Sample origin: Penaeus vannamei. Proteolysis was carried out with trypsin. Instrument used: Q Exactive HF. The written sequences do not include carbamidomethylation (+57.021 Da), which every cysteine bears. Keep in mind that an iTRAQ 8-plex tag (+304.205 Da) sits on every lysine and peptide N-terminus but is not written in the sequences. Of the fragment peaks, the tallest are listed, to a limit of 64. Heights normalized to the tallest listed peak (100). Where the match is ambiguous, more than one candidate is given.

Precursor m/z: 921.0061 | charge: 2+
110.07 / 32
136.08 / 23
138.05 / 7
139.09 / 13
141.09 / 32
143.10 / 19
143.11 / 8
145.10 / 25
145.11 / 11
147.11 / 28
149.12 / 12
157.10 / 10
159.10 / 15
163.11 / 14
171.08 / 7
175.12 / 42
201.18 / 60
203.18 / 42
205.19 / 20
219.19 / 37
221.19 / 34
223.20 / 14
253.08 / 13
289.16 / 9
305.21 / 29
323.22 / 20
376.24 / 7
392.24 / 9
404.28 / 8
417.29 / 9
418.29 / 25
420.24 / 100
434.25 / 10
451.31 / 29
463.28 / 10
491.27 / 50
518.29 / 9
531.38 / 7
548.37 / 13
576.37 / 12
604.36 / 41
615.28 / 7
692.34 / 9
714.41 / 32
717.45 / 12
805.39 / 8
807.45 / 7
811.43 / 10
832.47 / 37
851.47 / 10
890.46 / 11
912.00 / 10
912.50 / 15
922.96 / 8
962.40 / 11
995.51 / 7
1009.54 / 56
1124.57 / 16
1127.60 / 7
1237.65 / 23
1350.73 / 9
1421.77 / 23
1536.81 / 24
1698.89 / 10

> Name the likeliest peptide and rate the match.
DAILDGTHPVTLER (secure)

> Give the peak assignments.
imm H 110.07, y1 175.12, b1 420.24, a2 463.28, b2 491.27, y4 518.29, a3 576.37, b3 604.36, y6 714.41, b4 717.45, b5 832.47, y7 851.47, parent-H2O 2+ 912.00, parent-NH3 2+ 912.50, y9 1009.54, y10 1124.57, b8 1127.60, y11 1237.65, y12 1350.73, y13 1421.77

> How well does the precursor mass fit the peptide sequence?
Referenced to the computed m/z of 921.0071, the error is -1.1 ppm.

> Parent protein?
Putative talin-1-like (C7M84_017127, A0A423SL58), residues 114 to 127.